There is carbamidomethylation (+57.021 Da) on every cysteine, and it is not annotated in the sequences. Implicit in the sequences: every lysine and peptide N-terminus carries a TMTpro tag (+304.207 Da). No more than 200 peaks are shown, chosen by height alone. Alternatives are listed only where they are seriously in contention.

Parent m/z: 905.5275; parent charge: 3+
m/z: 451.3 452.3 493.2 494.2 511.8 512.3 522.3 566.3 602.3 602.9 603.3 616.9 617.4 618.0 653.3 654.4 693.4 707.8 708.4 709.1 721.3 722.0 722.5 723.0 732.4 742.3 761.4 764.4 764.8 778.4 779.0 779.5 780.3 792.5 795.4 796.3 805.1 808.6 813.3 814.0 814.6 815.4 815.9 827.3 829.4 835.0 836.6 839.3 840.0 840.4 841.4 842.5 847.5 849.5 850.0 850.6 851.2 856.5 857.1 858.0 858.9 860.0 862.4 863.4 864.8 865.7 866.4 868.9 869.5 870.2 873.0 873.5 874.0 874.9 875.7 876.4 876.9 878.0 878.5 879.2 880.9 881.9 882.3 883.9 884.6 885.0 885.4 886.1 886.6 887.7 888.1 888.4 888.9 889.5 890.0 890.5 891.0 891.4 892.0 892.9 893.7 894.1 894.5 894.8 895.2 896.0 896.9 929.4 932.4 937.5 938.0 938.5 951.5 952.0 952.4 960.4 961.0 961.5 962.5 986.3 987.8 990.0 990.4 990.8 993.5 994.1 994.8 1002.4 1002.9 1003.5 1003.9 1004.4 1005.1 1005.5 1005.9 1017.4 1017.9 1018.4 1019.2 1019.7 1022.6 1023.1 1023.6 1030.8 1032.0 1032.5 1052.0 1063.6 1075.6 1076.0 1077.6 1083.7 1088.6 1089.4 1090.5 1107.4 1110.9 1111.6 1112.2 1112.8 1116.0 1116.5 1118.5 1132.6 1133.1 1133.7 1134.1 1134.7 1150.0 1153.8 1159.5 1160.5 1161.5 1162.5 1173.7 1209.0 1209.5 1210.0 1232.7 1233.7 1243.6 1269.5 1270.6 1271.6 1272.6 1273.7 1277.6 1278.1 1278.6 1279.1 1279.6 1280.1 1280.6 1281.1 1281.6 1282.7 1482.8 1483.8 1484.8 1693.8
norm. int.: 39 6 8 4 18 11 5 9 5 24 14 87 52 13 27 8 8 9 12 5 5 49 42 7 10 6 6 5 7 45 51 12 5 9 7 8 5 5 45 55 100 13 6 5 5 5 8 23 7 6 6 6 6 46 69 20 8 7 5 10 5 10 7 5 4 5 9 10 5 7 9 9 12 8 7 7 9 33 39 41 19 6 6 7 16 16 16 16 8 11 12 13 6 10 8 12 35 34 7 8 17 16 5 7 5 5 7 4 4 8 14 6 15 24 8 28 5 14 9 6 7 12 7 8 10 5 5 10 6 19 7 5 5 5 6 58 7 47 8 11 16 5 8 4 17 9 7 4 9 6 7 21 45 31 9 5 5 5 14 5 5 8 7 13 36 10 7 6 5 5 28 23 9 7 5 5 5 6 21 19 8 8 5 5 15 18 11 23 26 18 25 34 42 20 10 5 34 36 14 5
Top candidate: STPKPIPILAAGFCSDK
Chance of being right: 99%
Chemical formula: C105[13C]21H207N23[15N]6O33S
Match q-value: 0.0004
Source protein: WD repeat-containing protein 43 (WDR43, Q15061)
Protein's organism: Homo sapiens
Fragment annotation: b6^2+ at 616.9, b11^2+ at 850.0, y6 at 1017.4, b10^2+ at 814.0, b9^2+ at 779.0, b8^2+ at 722.0, y7 at 1088.6, y4 at 813.3, y1 at 451.3, b12^2+ at 878.5, b16^2+ at 1133.1, y11 isotope at 1483.8, y11 at 1482.8, y7 isotope at 1089.4, y5 at 960.4, y8 at 1159.5, y3 at 653.3, y8 isotope at 1160.5, b6 at 1232.7, b6 isotope at 1233.7, b4^2+ at 511.8, b14^2+ at 1032.0, b4 at 1022.6, y9 at 1272.6, b13^2+ at 951.5, y2 at 566.3, b15^2+ at 1075.6, b2 at 493.2, y10^2+ at 693.4, y3 isotope at 654.4, y4-18 at 795.4, y1 isotope at 452.3, y15^2+ at 1111.6

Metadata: Organism(s): Homo sapiens. Sample details: strain: Ramos; material: cells; extract: streptavidin enrichment of probe-labelled proteins (protein-directed ABPP); method: TMT multiplex, MS3, Orbitrap; multiplexed conditions: DMSO or competitors FWG-1A, FWG-1B, FWG-2A, FWG-2B (50 µM, 3 h) followed by alkyne probes FWG-3A, FWG-3B, FWG-4A, FWG-4B (10 µM, 1 h); fraction: 10. Digestion enzyme: trypsin. Fragmentation was carried out by CID. The fragment scans are low resolution (about ±0.5 m/z).